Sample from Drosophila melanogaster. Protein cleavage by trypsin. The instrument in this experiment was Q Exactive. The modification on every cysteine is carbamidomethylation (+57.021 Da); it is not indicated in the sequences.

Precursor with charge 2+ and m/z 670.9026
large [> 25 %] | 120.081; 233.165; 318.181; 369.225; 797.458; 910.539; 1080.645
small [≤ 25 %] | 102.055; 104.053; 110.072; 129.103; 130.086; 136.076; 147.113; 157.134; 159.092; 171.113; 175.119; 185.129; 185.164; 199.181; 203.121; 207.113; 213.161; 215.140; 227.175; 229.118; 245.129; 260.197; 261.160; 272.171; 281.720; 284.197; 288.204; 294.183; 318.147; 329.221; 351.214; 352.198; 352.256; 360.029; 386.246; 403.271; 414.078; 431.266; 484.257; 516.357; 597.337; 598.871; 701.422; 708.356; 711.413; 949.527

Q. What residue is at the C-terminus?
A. Arginine (R)

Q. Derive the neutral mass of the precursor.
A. Neutral mass = 2 × (m/z − 1.00728) = 1339.791 Da.

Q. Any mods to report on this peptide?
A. Nope.

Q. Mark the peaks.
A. y1+ (175.119); y2+ (272.171); y3+ (369.225); y4+ (484.257); y5+ (597.337); y7+ (797.458); y8+ (910.539); y10+ (1080.645); b2+ (261.160); b3+ (318.181); b4+ (431.266); y3-H2O+ (351.214); y3-NH3+ (352.198); a2+ (233.165); a4+ (403.271); int(LG) (171.113); int(LI-CO) (199.181); int(LI) (227.175); int(ID) (229.118); int(LGL) (284.197); immonium F (120.081)

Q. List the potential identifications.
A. FLGLISLIDPPR, near certain

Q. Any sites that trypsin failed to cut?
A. None.

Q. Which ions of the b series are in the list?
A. b2, b3 and b4.

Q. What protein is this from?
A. Sodium/potassium-transporting ATPase subunit alpha (JYalpha, Q9U458), residues 573 to 584; it is shared, with other genes numbering 1.

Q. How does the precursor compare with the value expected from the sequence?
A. The calculated m/z comes out at 670.9005, for an error of +3.2 ppm.